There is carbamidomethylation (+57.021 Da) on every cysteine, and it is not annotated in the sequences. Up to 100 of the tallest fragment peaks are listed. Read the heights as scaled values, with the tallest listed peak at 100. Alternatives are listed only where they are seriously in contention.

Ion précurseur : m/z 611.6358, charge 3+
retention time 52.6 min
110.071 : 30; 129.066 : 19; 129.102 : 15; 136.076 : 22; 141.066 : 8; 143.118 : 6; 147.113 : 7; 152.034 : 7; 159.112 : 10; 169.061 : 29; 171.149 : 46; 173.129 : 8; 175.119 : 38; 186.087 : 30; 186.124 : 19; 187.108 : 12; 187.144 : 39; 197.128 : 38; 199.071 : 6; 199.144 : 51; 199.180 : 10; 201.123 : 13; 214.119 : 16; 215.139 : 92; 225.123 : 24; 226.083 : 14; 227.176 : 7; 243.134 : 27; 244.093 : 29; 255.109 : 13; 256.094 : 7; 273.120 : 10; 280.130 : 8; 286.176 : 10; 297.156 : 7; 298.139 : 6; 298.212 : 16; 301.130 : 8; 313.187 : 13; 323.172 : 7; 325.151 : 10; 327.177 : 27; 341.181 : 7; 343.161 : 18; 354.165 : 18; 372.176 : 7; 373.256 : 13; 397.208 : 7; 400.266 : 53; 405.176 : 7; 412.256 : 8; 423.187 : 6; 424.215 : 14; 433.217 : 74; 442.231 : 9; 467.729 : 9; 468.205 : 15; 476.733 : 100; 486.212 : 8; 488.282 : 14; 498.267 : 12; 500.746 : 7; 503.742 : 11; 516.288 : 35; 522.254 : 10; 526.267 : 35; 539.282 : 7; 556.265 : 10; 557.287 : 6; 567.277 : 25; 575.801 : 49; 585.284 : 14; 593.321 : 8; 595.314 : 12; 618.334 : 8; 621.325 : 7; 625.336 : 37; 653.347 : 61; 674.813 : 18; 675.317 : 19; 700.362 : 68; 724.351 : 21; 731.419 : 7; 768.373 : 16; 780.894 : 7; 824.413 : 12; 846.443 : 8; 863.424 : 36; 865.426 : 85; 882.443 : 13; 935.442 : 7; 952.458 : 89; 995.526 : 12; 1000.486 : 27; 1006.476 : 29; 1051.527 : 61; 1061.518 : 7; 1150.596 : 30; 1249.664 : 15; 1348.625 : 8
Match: GQSLVGYQHYPDDVVR
Estimated probability: 99%
Modifications: none; Theoretical neutral mass: 1831.8853 Da; Mass error: +0.1 ppm; Explained intensity: 31%; Bond coverage: 10 of 15; Observed mass: 1831.886 Da; Order not shown by the fragments: G1-Q2, G6-Q8, P11-D12
Fragment matches: imm H = 110.07, imm Y = 136.08, b2-NH3 = 169.06, y1 = 175.12, b2 = 186.09, b3-H2O = 255.11, b3-NH3 = 256.09, b3 = 273.12, y3 = 373.26, b9-H2O++ = 476.73, GYQH internal = 486.21, y4 = 488.28, y8++ = 500.75, y9-NH3++ = 556.27, b10++ = 567.28, y11++ = 674.81, y11++ isotope = 675.32, y6 = 700.36, y12++ = 724.35, y13++ = 780.89, y14++ = 824.41, y7 = 863.42, b9-H2O = 952.46, y8 = 1000.49, y11 = 1348.63
Another precursor seems to contribute: ELENVVVVSPDHGGVQR, charge 3, m/z 611.99; its peaks: b2 = 243.13, b3 = 372.18, y5 = 516.29, b5 = 585.28, y6 = 653.35, y7 = 768.37, y8 = 865.43, y10 = 1051.53, y11 = 1150.60, y12 = 1249.66

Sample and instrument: The digest was prepared with trypsin. Tandem mass spectra were obtained on Orbitrap Exploris 480 by means of HCD fragmentation.